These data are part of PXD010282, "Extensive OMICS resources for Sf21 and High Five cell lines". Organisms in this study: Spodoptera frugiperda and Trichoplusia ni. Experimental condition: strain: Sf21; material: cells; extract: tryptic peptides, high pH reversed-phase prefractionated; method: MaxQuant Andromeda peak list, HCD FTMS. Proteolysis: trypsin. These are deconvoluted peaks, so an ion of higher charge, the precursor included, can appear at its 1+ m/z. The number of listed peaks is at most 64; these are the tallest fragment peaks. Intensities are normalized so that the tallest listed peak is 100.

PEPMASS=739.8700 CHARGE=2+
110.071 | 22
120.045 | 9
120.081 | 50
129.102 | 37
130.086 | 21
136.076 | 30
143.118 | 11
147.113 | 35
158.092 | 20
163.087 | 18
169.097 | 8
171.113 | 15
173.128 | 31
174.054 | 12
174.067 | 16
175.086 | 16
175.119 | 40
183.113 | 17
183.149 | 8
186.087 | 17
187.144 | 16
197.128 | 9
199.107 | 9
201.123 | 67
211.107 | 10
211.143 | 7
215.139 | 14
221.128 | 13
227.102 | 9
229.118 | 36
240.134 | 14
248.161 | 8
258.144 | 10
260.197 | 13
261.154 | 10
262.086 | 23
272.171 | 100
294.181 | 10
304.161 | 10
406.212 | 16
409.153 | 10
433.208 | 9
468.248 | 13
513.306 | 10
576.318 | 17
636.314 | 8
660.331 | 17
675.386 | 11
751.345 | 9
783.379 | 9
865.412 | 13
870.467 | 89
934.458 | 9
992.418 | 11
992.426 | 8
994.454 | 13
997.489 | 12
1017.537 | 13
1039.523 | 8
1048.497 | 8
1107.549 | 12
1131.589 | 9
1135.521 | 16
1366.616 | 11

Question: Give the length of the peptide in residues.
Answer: 13 amino acid residues.

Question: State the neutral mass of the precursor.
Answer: With 1.00728 as the proton mass, (m/z − 1.00728) × 2 = 1477.725 Da.

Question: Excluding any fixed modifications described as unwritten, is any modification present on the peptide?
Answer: Yes, this peptide carries oxidation on M3.

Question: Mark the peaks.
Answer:
- y1, 175.119
- y2, 304.161
- y3, 433.208
- y6, 660.331
- y8, 870.467
- y9, 1017.537
- y10, 1131.589
- b2, 201.123
- y1-NH3, 158.092
- b2-H2O, 183.113
- a2, 173.128
- int M(+15.99)NF, 409.153
- imm(F), 120.081

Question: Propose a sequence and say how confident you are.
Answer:
  SIM(+15.99)NFPIGGIEER (0.99)

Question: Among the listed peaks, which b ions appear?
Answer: b2.

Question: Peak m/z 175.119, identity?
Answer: You are looking at y1 at m/z 175.119, which corresponds to the last residue (R), charge 1+.